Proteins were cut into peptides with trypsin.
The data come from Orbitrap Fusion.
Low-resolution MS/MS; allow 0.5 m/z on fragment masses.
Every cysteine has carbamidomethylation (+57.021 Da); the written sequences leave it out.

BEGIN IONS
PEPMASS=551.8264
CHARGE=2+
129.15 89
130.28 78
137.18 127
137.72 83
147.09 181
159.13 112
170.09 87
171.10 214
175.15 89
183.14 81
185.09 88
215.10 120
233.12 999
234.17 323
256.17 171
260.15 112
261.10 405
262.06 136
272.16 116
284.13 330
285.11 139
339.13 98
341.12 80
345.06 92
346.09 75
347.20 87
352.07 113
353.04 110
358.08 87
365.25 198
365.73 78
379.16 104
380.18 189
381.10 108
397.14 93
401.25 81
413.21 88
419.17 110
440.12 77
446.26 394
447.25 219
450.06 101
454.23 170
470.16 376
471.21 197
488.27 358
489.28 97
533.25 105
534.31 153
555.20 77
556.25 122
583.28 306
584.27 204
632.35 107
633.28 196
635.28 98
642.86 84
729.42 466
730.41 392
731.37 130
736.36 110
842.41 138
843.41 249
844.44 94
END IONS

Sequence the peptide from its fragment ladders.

A neutral mass of 1101.638 Da follows from the precursor at m/z 551.8264 with charge 2+.

y ladder, starting at 19.018 for water plus a proton, read from the C-terminus:
y1 147.09: +128.07 = K/Q
y2 260.15: +113.06 = L/I
y3 446.26: +186.11 = W
y4 632.35: +186.09 = W
y5 729.42: +97.07 = P
y6 842.41: +112.99 = L/I
Subtracting the last y ion from MH+: 260.24 = a gap consistent with E + M, or F + L/I, or L/I + M(+15.99), or P + Y

b fragments, read from the N-terminus, starting with one proton (1.007):
b2 261.10: +260.09 = a gap consistent with E + M, or F + L/I, or L/I + M(+15.99), or P + Y
b ion 843.41: +582.31 = a gap, not read here
From the final b ion to the whole peptide (MH+ minus water): 241.22 = a gap consistent with K/Q + L/I

From these steps alone: <260.09>LPWWL(K/Q). Leu and Ile weigh the same, so both are written L.

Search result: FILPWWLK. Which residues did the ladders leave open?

260.09 = FI (calculated 260.152)
The peptide's calculated mass is 1101.638 Da.

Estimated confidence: 99%
Explained peaks: 233.12: a2 | 729.42: y5 | 261.10: b2 | 446.26: y3 | 843.41: b6 | 365.25: y5(2+) | 147.09: y1 | 842.41: y6 | 260.15: y2 | 159.13: immonium W | 632.35: y4 | 844.44: b6 isotope